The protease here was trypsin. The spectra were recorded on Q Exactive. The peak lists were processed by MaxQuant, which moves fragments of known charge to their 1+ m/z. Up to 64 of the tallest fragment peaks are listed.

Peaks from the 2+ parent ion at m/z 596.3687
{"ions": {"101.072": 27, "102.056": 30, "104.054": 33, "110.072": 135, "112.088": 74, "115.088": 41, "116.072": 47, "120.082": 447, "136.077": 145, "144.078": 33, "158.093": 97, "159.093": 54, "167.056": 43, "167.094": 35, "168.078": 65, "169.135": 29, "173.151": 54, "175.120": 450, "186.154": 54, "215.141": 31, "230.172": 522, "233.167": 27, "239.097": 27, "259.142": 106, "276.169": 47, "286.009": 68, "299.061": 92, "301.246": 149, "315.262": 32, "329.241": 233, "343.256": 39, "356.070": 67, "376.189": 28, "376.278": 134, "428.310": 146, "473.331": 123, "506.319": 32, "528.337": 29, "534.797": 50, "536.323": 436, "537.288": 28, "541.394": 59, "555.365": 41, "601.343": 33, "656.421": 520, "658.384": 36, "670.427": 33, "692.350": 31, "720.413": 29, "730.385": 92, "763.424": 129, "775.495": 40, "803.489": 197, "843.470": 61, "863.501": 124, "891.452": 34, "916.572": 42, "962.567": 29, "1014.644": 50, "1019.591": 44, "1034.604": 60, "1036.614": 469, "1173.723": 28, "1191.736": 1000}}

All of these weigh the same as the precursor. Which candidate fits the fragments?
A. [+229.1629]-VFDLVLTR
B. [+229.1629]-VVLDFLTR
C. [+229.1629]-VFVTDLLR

B = [+229.1629]-VVLDFLTR. The matched b and y ions number 6 for A, 10 for B and 3 for C.

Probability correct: 99%
Fragment matches:
112.088 R-NH3 immonium
120.082 F immonium
158.093 y1-NH3+
175.120 y1+
215.141 LT internal
230.172 cleaved tag
259.142 y2-NH3+
276.169 y2+
301.246 a1+
329.241 b1+
376.189 LDF internal
428.310 b2+
536.323 y4+
541.394 b3+
656.421 b4+
775.495 a5+
803.489 b5+
863.501 y7+
916.572 b6+
1191.736 p+